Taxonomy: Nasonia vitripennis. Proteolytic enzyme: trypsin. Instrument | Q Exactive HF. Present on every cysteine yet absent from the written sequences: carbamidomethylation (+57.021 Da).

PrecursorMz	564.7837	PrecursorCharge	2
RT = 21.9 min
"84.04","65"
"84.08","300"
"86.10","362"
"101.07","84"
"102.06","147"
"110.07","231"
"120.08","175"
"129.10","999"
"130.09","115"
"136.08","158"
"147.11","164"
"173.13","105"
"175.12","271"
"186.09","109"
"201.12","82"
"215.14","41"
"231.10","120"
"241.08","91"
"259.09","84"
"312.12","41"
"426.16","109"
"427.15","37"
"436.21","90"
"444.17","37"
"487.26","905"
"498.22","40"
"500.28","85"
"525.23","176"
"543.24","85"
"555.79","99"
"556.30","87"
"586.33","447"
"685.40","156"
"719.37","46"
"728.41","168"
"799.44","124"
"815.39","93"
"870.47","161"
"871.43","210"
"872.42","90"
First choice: EEANVVPAGSR
P(correct): 99%
PTMs: none | Calculated monoisotopic mass: 1127.5571 Da | Precursor error: -3.8 ppm | Intensity explained: 45% | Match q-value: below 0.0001 | Neutral mass: 1127.553 Da | Order not shown by the fragments: P7-S10
Ion assignments: {"y(1)": 175.12, "y(5)": 487.26, "y(6)": 586.33, "y(7)": 685.40, "y(8)": 799.44, "y(9)": 870.47, "b(2)": 259.09, "b(4)": 444.17, "b(5)": 543.24, "b(2)-H2O": 241.08, "b(3)-H2O": 312.12, "b(4)-H2O": 426.16, "b(4)-NH3": 427.15, "b(5)-H2O": 525.23, "a(1)": 102.06, "a(2)": 231.10, "internal-AN": 186.09, "immonium E-H2O": 84.04}